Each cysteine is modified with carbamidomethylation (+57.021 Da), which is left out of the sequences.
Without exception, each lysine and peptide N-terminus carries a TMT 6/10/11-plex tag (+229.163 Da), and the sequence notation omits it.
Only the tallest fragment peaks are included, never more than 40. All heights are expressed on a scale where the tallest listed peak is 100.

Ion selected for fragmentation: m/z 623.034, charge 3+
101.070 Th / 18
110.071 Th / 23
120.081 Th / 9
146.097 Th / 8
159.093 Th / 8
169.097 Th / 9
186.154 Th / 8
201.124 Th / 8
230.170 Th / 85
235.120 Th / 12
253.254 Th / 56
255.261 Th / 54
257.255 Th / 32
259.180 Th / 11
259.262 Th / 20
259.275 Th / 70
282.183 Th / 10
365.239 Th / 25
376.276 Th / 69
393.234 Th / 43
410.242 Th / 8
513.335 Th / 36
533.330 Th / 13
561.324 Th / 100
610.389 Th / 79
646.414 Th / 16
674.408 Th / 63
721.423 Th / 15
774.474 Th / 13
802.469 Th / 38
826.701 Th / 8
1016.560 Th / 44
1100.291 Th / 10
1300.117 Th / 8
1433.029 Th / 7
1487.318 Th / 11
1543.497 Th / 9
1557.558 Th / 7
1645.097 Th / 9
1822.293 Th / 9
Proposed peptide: YPALQVDLQPHK, 99%
PTMs: only the fixed ones
Elemental formula: C81[13C]8H141N19[15N]2O22
Calculated monoisotopic mass: 1866.0769 Da
Share of listed intensity explained: 67%
Backbone bonds with an ion: 8 of 11
Source protein: H15 domain-containing protein (MGAL_10B093804, A0A8B6DHD7)
Position in protein: 195-206
Observed mass: 1866.080 Da
Residues whose order the peaks leave open: P2-A3, V6-D7, L8-Q9
Matched peaks: 561.32: b(3), 230.17: cleaved tag, 610.39: y(3), 376.28: y(1), 674.41: b(4), 1016.56: b(7), 393.23: b(1), 802.47: b(5), 513.34: y(2), 365.24: a(1), 110.07: immonium H, 101.07: immonium Q, 646.41: a(4), 721.42: y(4)-NH3, 774.47: a(5), 533.33: a(3), 235.12: PH internal, 282.18: PAL internal, 169.10: PA internal, 410.24: PALQ internal

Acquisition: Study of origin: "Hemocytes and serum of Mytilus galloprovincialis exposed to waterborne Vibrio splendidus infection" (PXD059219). Material from Mytilus galloprovincialis was analysed. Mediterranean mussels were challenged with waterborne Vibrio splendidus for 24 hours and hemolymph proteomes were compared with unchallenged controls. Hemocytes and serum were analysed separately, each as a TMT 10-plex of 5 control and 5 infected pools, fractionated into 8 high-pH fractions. Sample details: run type: fraction series; material: hemocytes; tmt mix: 5 control and 5 Vibrio splendidus infected pools; fraction: high pH fraction 6. The sample was digested using trypsin. Instrument for these spectra: LTQ Orbitrap Elite.